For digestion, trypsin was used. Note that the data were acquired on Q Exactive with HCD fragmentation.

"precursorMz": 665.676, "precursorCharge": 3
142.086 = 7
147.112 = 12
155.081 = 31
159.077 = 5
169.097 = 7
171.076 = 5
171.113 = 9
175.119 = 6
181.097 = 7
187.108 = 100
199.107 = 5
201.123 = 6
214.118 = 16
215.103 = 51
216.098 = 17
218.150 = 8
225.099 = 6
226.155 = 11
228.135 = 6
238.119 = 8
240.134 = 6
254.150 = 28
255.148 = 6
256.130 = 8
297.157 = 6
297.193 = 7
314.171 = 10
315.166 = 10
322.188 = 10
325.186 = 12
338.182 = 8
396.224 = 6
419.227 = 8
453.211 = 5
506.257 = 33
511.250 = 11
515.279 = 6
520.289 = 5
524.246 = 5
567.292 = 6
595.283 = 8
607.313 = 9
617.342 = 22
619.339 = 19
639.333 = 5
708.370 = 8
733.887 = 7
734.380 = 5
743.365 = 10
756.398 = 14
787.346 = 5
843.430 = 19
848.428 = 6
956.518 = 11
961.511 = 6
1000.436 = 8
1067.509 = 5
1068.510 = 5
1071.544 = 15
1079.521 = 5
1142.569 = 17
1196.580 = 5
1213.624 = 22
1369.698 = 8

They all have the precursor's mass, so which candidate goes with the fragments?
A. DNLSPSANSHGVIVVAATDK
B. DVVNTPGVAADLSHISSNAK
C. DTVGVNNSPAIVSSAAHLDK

B, i.e. DVVNTPGVAADLSHISSNAK.

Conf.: 0.99
Peak annotations: y1 147.112 | y2 218.150 | y4 419.227 | y5 506.257 | y6 619.339 | y7 756.398 | y8 843.430 | y9 956.518 | y10 1071.544 | y11 1142.569 | y12 1213.624 | y12^2 607.313 | y14 1369.698 | y15^2 733.887 | b2 215.103 | b3 314.171 | y2-NH3 201.123 | y3-NH3 315.166 | y12-NH3 1196.580 | b5-H2O 511.250 | a2 187.108 | internal-PG 155.081 | internal-VA 171.113 | internal-TP-H2O 181.097 | internal-TP 199.107 | internal-VN 214.118 | internal-NT 216.098 | internal-SH 225.099 | internal-GVA 228.135 | internal-TPG-H2O 238.119 | internal-PGV 254.150 | internal-TPG 256.130 | internal-PGVA 325.186 | internal-LSH 338.182 | internal-PGVAA 396.224 | internal-DLSH 453.211